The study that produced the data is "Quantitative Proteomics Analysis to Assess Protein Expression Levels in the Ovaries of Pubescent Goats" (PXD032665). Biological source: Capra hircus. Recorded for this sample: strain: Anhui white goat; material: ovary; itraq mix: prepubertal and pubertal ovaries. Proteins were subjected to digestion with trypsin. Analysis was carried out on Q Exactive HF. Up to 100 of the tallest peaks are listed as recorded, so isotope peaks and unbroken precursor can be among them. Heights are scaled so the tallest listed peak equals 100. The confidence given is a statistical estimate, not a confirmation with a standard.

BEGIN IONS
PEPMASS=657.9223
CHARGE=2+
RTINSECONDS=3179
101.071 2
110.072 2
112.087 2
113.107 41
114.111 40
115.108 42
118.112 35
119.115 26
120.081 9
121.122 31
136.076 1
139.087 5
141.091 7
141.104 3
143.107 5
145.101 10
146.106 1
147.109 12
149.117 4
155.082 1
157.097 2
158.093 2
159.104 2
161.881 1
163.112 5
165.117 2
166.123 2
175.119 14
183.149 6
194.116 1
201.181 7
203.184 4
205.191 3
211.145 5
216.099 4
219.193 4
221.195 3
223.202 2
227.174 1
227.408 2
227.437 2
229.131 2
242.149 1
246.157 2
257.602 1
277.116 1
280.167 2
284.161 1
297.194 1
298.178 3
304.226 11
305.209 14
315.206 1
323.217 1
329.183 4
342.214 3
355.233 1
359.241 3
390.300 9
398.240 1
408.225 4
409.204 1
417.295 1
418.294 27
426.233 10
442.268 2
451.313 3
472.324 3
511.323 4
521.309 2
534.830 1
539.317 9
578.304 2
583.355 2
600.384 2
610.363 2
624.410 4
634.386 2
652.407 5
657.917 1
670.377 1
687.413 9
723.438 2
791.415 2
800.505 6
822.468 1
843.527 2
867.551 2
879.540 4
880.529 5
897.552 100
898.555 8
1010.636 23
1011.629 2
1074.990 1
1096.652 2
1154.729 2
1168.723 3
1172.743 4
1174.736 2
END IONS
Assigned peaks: 101.071 Imm-Q, 112.087 Imm-R-17, 113.107 reporter, 114.111 reporter, 115.108 reporter, 118.112 reporter, 119.115 reporter, 121.122 reporter, 158.093 y1-17, 175.119 y1, 183.149 int(PL-28), 211.145 int(PL), 216.099 int(SQ), 227.174 int(LL), 229.131 y2-17, 242.149 int(QL), 246.157 y2, 280.167 int(PLS-18), 298.178 int(PLS), 329.183 int(LSQ), 342.214 y3-17, 355.233 int(QLL), 359.241 y3, 390.300 a1, 418.294 b1, 426.233 int(PLSQ), 442.268 int(LSQL), 472.324 y4, 539.317 int(PLSQL), 583.355 y5-17, 600.384 y5, 652.407 int(PLSQLL), 687.413 y6, 800.505 y7, 843.527 b5, 879.540 y8-18, 880.529 y8-17, 897.552 y8, 898.555 y8 isotope
Top hit: (+304.21)-IPLSQLLAR [99%]
Modifications: an iTRAQ 8-plex tag on the N-terminus
Elemental formula: C53[13C]7H107N16[15N]O15
Theoretical neutral mass: 1313.8338 Da
Precursor error: -2.8 ppm
Share of listed intensity explained: 69%
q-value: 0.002
Residues whose order the peaks leave open: none